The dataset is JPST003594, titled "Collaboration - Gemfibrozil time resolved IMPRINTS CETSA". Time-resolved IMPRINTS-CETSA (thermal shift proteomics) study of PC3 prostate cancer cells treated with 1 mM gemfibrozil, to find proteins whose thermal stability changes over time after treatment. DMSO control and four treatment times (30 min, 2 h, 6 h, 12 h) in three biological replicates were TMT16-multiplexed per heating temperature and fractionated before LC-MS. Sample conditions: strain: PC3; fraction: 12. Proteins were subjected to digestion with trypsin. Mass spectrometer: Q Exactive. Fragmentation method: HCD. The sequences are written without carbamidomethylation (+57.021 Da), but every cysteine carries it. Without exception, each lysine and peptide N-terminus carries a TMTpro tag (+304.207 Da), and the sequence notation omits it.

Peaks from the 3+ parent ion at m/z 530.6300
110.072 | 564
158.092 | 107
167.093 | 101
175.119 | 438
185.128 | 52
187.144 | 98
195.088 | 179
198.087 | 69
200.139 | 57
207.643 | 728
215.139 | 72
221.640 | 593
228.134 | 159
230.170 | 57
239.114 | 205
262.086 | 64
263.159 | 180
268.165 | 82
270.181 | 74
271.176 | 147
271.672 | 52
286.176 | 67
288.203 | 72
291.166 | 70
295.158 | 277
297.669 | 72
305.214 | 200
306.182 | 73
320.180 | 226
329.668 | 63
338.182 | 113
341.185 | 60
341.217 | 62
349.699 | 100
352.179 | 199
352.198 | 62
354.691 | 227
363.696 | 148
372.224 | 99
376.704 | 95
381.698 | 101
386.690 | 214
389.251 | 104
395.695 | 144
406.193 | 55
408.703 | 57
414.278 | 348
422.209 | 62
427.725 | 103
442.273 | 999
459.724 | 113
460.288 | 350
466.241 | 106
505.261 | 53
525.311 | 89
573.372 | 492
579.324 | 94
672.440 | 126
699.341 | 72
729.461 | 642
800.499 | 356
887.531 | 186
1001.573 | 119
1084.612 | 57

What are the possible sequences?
{"HM[+15.9949]NSAGVLATLR": "high, 99%"}

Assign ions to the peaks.
110.072 -> immonium H; 158.092 -> y1-NH3; 175.119 -> y1; 185.128 -> int LA; 187.144 -> int TL-CO; 215.139 -> int TL; 221.640 -> b1²⁺; 228.134 -> int AGV; 262.086 -> int M[+15.9949]N; 268.165 -> int LAT-H2O; 270.181 -> int GVL; 271.176 -> y2-NH3; 286.176 -> int LAT; 288.203 -> y2; 295.158 -> b2²⁺; 305.214 -> tag ion; 341.217 -> int AGVL; 352.179 -> b3²⁺; 372.224 -> y3-NH3; 386.690 -> b4-H2O²⁺; 389.251 -> y3; 395.695 -> b4²⁺; 414.278 -> a1; 422.209 -> b5-H2O²⁺; 442.273 -> b1; 459.724 -> b6²⁺; 460.288 -> y4; 525.311 -> b2-CH4SO; 573.372 -> y5; 672.440 -> y6; 729.461 -> y7; 800.499 -> y8; 887.531 -> y9; 1001.573 -> y10; 1084.612 -> y11-CH4SO

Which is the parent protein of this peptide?
3'(2'),5'-bisphosphate nucleotidase 1 (BPNT1, O95861), residues 278 to 289.

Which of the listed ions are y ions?
y1, y2, y3, y4, y5, y6, y7, y8, y9 and y10.